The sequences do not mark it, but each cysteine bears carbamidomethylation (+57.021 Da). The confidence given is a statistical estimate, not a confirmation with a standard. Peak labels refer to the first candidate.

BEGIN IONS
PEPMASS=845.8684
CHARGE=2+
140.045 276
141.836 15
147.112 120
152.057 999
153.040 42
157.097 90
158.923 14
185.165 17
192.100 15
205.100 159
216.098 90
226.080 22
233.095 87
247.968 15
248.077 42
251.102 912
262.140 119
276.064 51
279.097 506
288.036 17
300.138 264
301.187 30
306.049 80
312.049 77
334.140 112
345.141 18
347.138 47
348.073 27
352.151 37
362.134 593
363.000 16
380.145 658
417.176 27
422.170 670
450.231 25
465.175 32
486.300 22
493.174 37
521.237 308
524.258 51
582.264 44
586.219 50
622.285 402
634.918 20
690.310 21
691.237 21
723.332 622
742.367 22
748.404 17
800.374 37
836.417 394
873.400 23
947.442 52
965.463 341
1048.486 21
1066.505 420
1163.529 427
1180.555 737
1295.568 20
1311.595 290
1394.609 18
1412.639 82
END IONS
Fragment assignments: 251.102 is a2, 1180.555 is y10, 422.170 is y3, 380.145 is b3, 723.332 is y6, 362.134 is b3-H2O, 279.097 is b2, 1163.529 is y10-NH3, 1066.505 is y9, 622.285 is y5, 836.417 is y7, 965.463 is y8, 521.237 is y4, 1311.595 is y11, 205.100 is int. TM-CO, 147.112 is y1, 262.140 is y2, 216.098 is int. NT, 233.095 is int. TM, 1412.639 is y12, 947.442 is y8-H2O, 276.064 is int. CD, 347.138 is int. TMN, 582.264 is y10-NH3²⁺, 352.151 is a3, 493.174 is b4-H2O, 345.141 is int. NTE
Top candidate: DYTMNTELTTVCDK
Confidence: 99%
Modified residues: only the fixed ones
Chemical formula: C69H111N17O28S2
Calculated mass: 1689.7226 Da
Error: -0.2 ppm
Matched intensity: 76%
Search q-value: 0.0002
Protein's organism: Caenorhabditis elegans
Observed mass: 1689.722 Da

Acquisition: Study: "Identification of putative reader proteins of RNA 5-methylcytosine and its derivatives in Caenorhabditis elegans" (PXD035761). The sample is from Caenorhabditis elegans. Experimental condition: material: whole worm lysate, RNA bait pulldown; time: gravid adult; medium: NGM plates with E. coli HB101. Peptides were generated by digestion with trypsin. Spectrometer: Q Exactive. Peaks come from MaxQuant's processed lists, in which most multiply charged fragments are given as 1+.